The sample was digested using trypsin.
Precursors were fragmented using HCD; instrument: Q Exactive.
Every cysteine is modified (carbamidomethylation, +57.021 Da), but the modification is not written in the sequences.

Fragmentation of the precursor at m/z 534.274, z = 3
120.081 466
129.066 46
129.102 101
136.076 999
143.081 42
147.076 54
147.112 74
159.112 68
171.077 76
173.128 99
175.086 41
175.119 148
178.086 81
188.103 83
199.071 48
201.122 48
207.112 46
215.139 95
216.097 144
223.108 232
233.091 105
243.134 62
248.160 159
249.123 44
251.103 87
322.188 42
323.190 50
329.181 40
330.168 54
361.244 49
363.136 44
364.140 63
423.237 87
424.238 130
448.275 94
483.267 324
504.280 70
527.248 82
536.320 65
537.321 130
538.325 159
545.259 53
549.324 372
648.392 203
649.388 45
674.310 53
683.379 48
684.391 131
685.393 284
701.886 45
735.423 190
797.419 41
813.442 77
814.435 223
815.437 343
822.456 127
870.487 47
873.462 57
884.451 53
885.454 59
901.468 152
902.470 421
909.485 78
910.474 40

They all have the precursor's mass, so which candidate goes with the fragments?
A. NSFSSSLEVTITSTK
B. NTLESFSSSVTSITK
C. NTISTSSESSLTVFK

Result: B, NTLESFSSSVTSITK. Looking at matched b and y ions, we get 3 for A, 12 for B and 4 for C.

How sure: 99%
Matched peaks:
147.112 → y1
248.160 → y2
361.244 → y3
448.275 → y4
549.324 → y5
648.392 → y6
735.423 → y7
822.456 → y8
909.485 → y9
216.097 → b2
329.181 → b3
545.259 → b5
129.102 → y1-H2O
199.071 → b2-NH3
527.248 → b5-H2O
674.310 → b6-H2O
188.103 → a2
330.168 → internal LES
120.081 → imm. F